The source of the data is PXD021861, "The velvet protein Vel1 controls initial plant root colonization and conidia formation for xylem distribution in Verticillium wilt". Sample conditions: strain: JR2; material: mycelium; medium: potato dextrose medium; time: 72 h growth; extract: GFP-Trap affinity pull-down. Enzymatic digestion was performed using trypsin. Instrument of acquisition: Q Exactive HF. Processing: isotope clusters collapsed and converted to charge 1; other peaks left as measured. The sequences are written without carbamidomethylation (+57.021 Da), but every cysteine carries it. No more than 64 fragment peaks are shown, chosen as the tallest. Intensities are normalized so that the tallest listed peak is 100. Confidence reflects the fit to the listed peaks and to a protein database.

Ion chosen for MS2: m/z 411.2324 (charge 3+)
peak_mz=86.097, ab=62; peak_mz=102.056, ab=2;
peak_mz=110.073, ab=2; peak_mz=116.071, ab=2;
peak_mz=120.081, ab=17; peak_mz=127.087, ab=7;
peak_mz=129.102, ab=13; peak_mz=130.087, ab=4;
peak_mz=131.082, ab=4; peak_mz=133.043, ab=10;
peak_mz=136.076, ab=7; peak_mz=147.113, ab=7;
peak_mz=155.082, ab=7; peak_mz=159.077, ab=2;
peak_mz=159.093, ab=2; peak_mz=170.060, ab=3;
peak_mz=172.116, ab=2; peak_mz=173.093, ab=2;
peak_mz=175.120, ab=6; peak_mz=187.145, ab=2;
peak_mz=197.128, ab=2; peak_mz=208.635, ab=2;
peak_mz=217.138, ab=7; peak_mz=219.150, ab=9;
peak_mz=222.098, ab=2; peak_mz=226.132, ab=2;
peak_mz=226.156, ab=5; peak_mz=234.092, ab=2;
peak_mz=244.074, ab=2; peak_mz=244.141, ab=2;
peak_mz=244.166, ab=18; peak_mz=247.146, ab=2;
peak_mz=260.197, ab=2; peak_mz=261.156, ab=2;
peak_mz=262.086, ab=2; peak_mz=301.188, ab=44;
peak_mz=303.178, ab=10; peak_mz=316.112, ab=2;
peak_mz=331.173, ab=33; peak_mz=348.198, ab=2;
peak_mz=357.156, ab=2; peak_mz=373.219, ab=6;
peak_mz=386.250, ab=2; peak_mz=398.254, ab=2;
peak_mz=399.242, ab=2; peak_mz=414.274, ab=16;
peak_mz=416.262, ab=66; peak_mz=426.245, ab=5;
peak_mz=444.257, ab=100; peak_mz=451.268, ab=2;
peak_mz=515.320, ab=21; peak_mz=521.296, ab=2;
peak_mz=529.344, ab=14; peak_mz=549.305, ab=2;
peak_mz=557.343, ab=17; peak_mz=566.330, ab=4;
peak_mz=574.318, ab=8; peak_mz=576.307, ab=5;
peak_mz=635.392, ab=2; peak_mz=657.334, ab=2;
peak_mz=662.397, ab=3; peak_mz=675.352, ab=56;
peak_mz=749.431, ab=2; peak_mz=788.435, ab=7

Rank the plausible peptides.
RSSIICTIGPK
Posterior probability: 99%

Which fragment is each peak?
86.097 [imm L/I], 127.087 [int GP-CO], 129.102 [y1-H2O], 130.087 [y1-NH3], 133.043 [imm C(cam)], 147.113 [y1], 155.082 [int GP], 226.132 [b2-H2O], 226.156 [y2-H2O], 234.092 [int CT-CO], 244.074 [int CT-H2O], 244.141 [b2], 244.166 [y2], 262.086 [int CT], 301.188 [y3], 303.178 [a3], 331.173 [b3], 414.274 [y4], 416.262 [a4], 426.245 [b4-H2O], 444.257 [b4], 451.268 [y8^2], 515.320 [y5], 529.344 [a5], 557.343 [b5], 657.334 [y6-H2O], 675.352 [y6], 788.435 [y7]

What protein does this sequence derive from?
Pyruvate kinase (BJF96_g1219, A0A2J8CF38), residues 33 to 43.

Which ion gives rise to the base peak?
Assignment for m/z 444.257: b4, i.e. the first 4 residues (RSSI), charge 1+.

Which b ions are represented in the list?
b2, b3, b4 and b5.

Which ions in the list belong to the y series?
y1, y2, y3, y4, y5, y6, y7 and y8.